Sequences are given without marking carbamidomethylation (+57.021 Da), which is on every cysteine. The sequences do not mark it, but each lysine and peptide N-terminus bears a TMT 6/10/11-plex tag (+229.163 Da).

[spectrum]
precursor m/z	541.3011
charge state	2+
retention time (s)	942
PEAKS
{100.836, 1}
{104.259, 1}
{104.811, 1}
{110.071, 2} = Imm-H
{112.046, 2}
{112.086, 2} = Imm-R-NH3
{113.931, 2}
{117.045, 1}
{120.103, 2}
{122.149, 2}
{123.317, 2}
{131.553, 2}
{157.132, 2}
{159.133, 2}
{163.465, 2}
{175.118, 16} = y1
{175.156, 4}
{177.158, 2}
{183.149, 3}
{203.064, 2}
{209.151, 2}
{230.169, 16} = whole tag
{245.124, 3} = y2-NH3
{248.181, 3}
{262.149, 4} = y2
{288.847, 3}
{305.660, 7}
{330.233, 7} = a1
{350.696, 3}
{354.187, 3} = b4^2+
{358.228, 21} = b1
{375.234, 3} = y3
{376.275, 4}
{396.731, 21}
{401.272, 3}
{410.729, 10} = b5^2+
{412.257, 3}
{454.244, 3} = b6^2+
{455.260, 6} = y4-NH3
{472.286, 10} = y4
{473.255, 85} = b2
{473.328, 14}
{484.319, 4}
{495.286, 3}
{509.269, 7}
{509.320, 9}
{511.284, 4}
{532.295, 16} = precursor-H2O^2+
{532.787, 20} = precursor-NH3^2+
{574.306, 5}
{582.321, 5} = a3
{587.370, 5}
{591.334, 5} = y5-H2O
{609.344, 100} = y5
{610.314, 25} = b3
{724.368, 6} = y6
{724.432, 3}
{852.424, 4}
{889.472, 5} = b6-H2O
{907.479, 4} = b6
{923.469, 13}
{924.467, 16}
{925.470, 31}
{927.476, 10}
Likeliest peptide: QDHPISR (prob. 99%)
PTMs: only the fixed ones | Molecular formula: C43[13C]4H77N14[15N]O14 | Theoretical neutral mass: 1080.5879 Da | Precursor mass error: -0.2 ppm | Bonds covered: 6 of 6 | Protein: 2-oxoisovalerate dehydrogenase subunit alpha (TMEM91, A0ABI7XAC1) | Location: 456-462 | Neutral mass: 1080.588 Da | Order not fixed by the main ion series: none

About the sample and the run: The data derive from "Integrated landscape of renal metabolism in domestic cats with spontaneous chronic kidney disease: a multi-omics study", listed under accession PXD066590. The sample material stems from Felis catus. Recorded for this sample: material: kidney cortex. Proteolytic enzyme: trypsin. The instrument used was Orbitrap Fusion Lumos.